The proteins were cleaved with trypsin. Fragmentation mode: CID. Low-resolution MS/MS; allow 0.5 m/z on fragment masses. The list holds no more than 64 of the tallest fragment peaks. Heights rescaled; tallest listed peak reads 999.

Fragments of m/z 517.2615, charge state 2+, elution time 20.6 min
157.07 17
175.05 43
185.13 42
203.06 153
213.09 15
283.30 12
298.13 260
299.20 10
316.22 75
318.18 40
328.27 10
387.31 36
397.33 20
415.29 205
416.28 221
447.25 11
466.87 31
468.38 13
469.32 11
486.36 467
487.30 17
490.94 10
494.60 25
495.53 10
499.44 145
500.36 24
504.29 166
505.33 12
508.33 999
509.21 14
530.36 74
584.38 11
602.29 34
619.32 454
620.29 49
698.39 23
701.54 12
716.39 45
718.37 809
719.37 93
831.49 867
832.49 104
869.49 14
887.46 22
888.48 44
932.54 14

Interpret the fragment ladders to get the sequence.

Precursor: m/z 517.2615; charge: 2+; neutral mass: 1032.508 Da.

The y ladder begins at 19.018 (water plus a proton) and is read from the C-terminus:
y 318.18: +299.16 = perhaps L/I + W (order unknown)
y 447.25: +129.07 = E
y 504.29: +57.04 = G
y 619.32: +115.03 = D
y 718.37: +99.05 = V
y 831.49: +113.12 = L/I
Final y -> MH+: 202.03 = perhaps A + M, or C + V, or D + S, or T + T (order unknown)

Reading the b ions from the N-terminus, with a proton (1.007) as the start:
b2 203.06: +202.05 = perhaps A + M, or C + V, or D + S, or T + T (order unknown)
b3 316.22: +113.16 = L/I
b4 415.29: +99.07 = V
b5 530.36: +115.07 = D
b 716.39: +186.03 = perhaps W, or A + D, or E + G, or S + V (order unknown)
b 887.46: +171.07 = perhaps G + N (order unknown)
MH+ minus water minus the last b ion: 128.05 = K/Q

These singly charged ions give only part of the sequence: {202.05}LVDGE{171.07}(K/Q). L = Leu or Ile.

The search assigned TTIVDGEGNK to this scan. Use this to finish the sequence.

202.05: TT, 202.095 by calculation
171.07: GN, 171.064 by calculation
Whole peptide: calculated 1032.509 Da, measured 1032.508.

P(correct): 0.99
Fragment matches: 175.05 (a2) | 185.13 (b2-H2O) | 203.06 (b2) | 298.13 (b3-H2O) | 316.22 (b3) | 318.18 (y3) | 387.31 (a4) | 397.33 (b4-H2O) | 415.29 (b4) | 416.28 (y8^2) | 447.25 (y4) | 466.87 (y9^2) | 504.29 (y5) | 505.33 (y5+i) | 508.33 (p-H2O^2) | 530.36 (b5) | 602.29 (y6-NH3) | 619.32 (y6) | 620.29 (y6+i) | 698.39 (b7-H2O) | 716.39 (b7) | 718.37 (y7) | 719.37 (y7+i) | 831.49 (y8) | 832.49 (y8+i) | 887.46 (b9)